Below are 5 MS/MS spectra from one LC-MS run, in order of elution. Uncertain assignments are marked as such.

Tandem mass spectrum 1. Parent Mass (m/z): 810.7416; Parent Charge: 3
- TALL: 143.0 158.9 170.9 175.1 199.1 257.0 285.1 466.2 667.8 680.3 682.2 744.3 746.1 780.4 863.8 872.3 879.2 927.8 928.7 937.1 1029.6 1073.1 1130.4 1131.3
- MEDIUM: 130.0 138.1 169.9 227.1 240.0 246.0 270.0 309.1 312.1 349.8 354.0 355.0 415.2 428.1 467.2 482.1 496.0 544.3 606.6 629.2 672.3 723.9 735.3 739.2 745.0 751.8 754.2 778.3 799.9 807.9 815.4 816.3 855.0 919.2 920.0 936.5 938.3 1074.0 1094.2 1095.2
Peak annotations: 175.1 y1 +R, 466.2 y4 +PPP, 312.1 y5++ +R, 680.3 y11++, 744.3 y12++ +Q, 872.3 y14++ +QQ, 936.5 y15++ +Q, 1029.6 y16++ +W, 1073.1 y17++ +S, 1130.4 y18++ +N, 170.9 b2 +GL, 285.1 b3 +N, 143.0 a2, 257.0 a3, 799.9 y13-NH3++ or y13-H2O++, 158.9 W immonium, 467.2 y4 M+1
Top candidate: GLNSWQQQQQQQQQPRPPPR with an M+1 precursor (50%); or GLN(+0.98)SWQQQQQQQQQPRPPPR (30%); or GLNSWQ(+0.98)QQQQQQQQPRPPPR (10%); or anything else (10%)
Protein match: Tensin-1 (TNS1, Q9HBL0)
Taxon: Homo sapiens
Measured neutral mass: 2429.203 Da (M+1 peak)

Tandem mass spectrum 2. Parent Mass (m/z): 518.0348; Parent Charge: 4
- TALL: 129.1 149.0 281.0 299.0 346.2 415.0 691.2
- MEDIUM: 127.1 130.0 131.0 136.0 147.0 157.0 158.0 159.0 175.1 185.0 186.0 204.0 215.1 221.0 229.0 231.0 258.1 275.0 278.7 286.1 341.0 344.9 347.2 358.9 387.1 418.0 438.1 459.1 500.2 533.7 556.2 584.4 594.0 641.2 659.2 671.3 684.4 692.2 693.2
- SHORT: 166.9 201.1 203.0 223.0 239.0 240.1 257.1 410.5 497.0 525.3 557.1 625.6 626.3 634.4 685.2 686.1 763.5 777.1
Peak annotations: 147.0 y1 +K, 204.0 y2 +G, 275.0 y3 +A, 346.2 y4 +A, 525.3 y10++, 159.0 b2 +TG, 258.1 b3 +V, 387.1 b4 +E, 500.2 b5 +L, 584.4 b11++, 129.1 y1-H2O, 186.0 y2-H2O, 257.1 y3-H2O, 240.1 b3-H2O
Top candidate: TGVELGKPTHFTVNAK(+43.01)AAGK (80%); or anything else (20%)
Measured neutral mass: 2068.110 Da

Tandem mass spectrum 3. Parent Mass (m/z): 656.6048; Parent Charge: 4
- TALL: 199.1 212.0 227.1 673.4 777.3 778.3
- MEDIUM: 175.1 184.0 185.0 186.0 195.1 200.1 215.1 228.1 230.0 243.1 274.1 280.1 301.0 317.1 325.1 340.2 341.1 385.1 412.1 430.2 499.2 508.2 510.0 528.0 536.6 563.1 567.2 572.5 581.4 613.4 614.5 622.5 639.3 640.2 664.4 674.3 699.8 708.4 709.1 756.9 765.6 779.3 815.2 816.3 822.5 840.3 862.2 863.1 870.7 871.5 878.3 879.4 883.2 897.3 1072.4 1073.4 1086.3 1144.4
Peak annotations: 175.1 y1 +R, 317.1 y3 +AA, 430.2 y4 +I, 567.2 y5 +H, 777.3 y7 +PL, 878.3 y8 +T, 508.2 y9++ +H, 1072.4 y10 +G, 622.5 y12++ +TA, 673.4 y13++ +T, 709.1 y14++ +A, 765.6 y15++ +L, 822.5 y16++ +N, 870.7 y17++ +P, 227.1 b2 +LL, 340.2 b3 +L, 883.2 b8, 412.1 y4-H2O, 199.1 a2, 778.3 y7 M+1, 879.4 y8 M+1, 1073.4 y10 M+1
Top candidate: LLLEN(+0.98)NANPNLATTAGHTPLHIAAR (25%); or LLLENNANPN(+0.98)LATTAGHTPLHIAAR (25%); or LLLENN(+0.98)ANPNLATTAGHTPLHIAAR (25%); or LLLENNAN(+0.98)PNLATTAGHTPLHIAAR (15%)
Protein match: Ankyrin-1 (ANK1, P16157)
Taxon: Homo sapiens
Measured neutral mass: 2622.390 Da

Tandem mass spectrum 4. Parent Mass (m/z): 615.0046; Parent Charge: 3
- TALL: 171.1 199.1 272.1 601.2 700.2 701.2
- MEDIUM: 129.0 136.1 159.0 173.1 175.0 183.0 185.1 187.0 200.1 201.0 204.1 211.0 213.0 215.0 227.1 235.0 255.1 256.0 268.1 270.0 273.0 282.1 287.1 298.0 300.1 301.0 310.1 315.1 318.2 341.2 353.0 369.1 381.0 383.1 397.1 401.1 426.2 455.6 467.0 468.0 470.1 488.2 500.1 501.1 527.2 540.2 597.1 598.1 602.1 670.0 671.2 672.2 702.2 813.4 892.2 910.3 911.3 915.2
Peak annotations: 175.0 y1 +R, 272.1 y2 +P, 401.1 y3 +E, 201.0 y3++, 500.1 y4 +V, 601.2 y5 +T, 700.2 y6 +V, 813.4 y7 +I, 910.3 y8 +P, 455.6 y8++, 227.1 b2 +LL, 527.2 b5 +GN(+0.98)Q, 598.1 b6 +A, 467.0 b9++ +TFS, 672.2 b13++, 383.1 y3-H2O, 199.1 a2, 501.1 y4 M+1, 602.1 y5 M+1, 701.2 y6 M+1, 911.3 y8 M+1
Top candidate: LLGN(+0.98)QATFSPIVTVEPR (80%); or LLGNQ(+0.98)ATFSPIVTVEPR (15%)
Protein match: Ankyrin-1 (ANK1, P16157)
Taxon: Homo sapiens
Measured neutral mass: 1841.992 Da

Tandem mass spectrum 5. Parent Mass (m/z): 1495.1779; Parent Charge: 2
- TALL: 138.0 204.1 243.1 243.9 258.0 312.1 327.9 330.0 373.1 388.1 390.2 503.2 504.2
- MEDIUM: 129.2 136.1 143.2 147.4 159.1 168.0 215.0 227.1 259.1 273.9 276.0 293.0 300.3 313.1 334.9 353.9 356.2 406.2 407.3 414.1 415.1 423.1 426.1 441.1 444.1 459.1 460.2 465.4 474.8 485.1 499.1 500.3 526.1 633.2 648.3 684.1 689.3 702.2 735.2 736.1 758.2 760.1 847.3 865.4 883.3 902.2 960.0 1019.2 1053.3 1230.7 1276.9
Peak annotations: 276.0 y2 +EK, 390.2 y3 +N, 503.2 y4 +I, 689.3 y5 +W, 243.1 b2 +LE, 459.1 b4 +ES, 441.1 b4-H2O, 847.3 b7-NH3, 215.0 a2, 136.1 Y immonium, 159.1 W immonium
Top candidate: LEESLEYLQFM(+15.99)QNAEEEEAWINEK with an M+1 precursor (90%)
Modifications: oxidation on M11
Share of listed intensity explained: 23%
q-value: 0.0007
Protein match: Spectrin alpha chain, erythrocytic 1 (SPTA1, P02549)
Taxon: Homo sapiens
Measured neutral mass: 2988.341 Da (M+1 peak)

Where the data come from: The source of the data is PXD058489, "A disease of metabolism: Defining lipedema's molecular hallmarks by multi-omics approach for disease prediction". Origin (species): Homo sapiens. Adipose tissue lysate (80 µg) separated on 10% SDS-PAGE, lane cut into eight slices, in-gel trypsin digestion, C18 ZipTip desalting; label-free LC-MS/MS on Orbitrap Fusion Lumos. The sample: run type: fraction series; material: subcutaneous adipose tissue; fraction: gel slice 1. Peptides were produced with trypsin as the protease. Spectra from Orbitrap Fusion Lumos. Fragments were measured at unit resolution, so match them within 0.5 m/z.